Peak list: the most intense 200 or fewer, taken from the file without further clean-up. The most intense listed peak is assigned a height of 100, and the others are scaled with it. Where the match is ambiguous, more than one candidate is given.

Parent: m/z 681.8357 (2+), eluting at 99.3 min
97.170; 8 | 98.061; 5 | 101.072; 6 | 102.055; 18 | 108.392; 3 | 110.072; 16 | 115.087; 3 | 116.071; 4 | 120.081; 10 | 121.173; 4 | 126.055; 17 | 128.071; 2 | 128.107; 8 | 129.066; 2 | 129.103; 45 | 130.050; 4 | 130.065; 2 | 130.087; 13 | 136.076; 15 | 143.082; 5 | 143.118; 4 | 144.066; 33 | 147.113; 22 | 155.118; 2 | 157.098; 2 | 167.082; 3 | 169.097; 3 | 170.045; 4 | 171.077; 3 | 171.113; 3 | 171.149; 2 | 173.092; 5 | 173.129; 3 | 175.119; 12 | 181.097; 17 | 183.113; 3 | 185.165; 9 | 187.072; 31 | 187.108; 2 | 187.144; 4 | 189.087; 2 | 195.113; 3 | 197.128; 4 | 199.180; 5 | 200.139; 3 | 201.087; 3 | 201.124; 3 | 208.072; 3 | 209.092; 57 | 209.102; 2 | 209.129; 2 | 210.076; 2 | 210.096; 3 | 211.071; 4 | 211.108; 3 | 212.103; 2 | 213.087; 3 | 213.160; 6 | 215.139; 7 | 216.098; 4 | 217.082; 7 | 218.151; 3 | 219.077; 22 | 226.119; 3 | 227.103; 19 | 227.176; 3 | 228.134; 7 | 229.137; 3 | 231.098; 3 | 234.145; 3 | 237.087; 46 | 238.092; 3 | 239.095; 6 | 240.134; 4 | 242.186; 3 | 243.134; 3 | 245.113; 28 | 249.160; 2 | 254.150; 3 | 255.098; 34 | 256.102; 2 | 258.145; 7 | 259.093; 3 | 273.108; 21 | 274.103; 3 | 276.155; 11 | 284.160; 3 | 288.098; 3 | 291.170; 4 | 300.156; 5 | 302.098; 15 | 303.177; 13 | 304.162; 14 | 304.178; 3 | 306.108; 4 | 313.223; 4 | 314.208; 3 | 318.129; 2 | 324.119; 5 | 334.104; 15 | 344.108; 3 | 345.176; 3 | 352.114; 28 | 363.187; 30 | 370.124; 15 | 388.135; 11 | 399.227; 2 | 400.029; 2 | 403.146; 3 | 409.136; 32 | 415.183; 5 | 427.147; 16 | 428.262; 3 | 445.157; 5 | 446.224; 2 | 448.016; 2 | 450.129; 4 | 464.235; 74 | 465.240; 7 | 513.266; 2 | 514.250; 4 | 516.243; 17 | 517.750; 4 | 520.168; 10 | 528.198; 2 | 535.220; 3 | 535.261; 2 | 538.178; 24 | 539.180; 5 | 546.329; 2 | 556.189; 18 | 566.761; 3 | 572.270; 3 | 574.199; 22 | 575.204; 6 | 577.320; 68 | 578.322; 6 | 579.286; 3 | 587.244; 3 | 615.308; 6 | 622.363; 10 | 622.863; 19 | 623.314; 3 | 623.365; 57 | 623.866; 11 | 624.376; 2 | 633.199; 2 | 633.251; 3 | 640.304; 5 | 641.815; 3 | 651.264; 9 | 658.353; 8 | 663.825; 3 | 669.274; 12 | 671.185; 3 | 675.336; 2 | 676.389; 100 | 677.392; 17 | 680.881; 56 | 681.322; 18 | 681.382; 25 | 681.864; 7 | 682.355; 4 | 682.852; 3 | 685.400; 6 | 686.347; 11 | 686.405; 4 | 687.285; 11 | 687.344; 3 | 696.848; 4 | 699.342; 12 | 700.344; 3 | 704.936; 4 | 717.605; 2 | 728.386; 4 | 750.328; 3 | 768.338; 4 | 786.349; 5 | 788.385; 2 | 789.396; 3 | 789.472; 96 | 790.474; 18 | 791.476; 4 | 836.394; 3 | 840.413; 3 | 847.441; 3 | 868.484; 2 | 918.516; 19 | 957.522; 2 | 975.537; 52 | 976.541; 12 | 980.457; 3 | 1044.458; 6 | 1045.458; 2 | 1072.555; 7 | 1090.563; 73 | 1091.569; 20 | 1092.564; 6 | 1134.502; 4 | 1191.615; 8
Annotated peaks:
102.055,imm E
129.103,y1-H2O
130.087,y1-NH3
144.066,a1
147.113,y1
171.077,int TS-H2O
185.165,int IV-CO
187.072,int GE
187.144,int IT-CO
189.087,int TS
197.128,int IT-H2O
213.160,int IV
215.139,int IT
217.082,int TD
243.134,int EI
245.113,a2
255.098,b2-H2O
256.102,b2-H2O iso1
258.145,y2-H2O
273.108,b2
274.103,int TDG
276.155,y2
300.156,int GEI
302.098,int DGE
314.208,int VIT
318.129,int TSE
345.176,y3-H2O
363.187,y3
370.124,b3-H2O
388.135,b3
399.227,int GEIV
403.146,int TDGE
415.183,int DGEI
427.147,b4-H2O
445.157,b4
446.224,y4-H2O
464.235,y4
465.240,y4 iso1
556.189,b5-H2O
574.199,b5
575.204,b5 iso1
577.320,y5
578.322,y5 iso1
669.274,b6-H2O
676.389,y6
677.392,y6 iso1
687.285,b6
768.338,b7-H2O
786.349,b7
789.472,y7
790.474,y7 iso1
791.476,y7 iso2
918.516,y8
957.522,y9-H2O
975.537,y9
976.541,y9 iso1
1072.555,y10-H2O
1090.563,y10
1091.569,y10 iso1
1092.564,y10 iso2
1191.615,y11
Putative peptide: (ac)-ETDGEIVITSEK, probability 0.75

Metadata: The origin of the sample is Drosophila melanogaster. The protein sample was treated with trypsin for digestion. Fragment spectra were generated by HCD and measured on Q Exactive Plus.